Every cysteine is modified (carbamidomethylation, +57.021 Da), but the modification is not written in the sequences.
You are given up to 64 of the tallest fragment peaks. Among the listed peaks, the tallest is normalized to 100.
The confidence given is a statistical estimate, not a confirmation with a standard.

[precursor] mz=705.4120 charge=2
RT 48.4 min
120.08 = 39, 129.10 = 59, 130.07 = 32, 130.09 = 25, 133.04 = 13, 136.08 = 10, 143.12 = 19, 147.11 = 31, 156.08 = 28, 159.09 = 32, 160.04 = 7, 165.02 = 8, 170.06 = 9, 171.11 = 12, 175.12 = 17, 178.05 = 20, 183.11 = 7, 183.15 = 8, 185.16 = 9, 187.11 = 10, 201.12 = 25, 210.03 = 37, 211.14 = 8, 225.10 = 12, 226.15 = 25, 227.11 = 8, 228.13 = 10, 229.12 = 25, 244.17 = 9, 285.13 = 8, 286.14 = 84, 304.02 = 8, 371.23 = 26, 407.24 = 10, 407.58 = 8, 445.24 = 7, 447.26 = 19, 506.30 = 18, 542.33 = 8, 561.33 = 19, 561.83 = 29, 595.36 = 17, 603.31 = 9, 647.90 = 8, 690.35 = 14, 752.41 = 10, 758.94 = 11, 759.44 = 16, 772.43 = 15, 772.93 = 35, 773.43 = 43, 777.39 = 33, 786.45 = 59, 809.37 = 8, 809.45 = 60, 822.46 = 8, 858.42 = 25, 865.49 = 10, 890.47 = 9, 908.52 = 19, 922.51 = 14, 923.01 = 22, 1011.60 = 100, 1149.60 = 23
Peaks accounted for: [(147.11, "y1"), (542.33, "y5"), (786.45, "y7"), (1011.60, "y9"), (506.30, "y9^2"), (647.90, "y12^2"), (229.12, "b2"), (286.14, "b3"), (129.10, "y1-H2O"), (130.09, "y1-NH3"), (371.23, "y3-NH3"), (201.12, "a2"), (120.08, "imm F")]
Leading candidate: N[Deamidated]LGIPKPFGPQIK
ID confidence: 99%
Theoretical neutral mass: 1408.8078 Da
Bond coverage: 7 of 12
From protein: Inactive protein-arginine deiminase type-6 (PADI6, Q6TGC4)
Location: 626-638
Neutral mass: 1408.809 Da

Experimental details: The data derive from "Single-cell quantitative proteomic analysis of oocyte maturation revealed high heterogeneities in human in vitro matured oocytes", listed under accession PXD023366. Species: Homo sapiens. Experimental condition: material: oocyte (single cell); time: germinal vesicle stage; treatment: none (immature). Protein cleavage by trypsin. Precursors were fragmented using HCD; instrument: Q Exactive HF.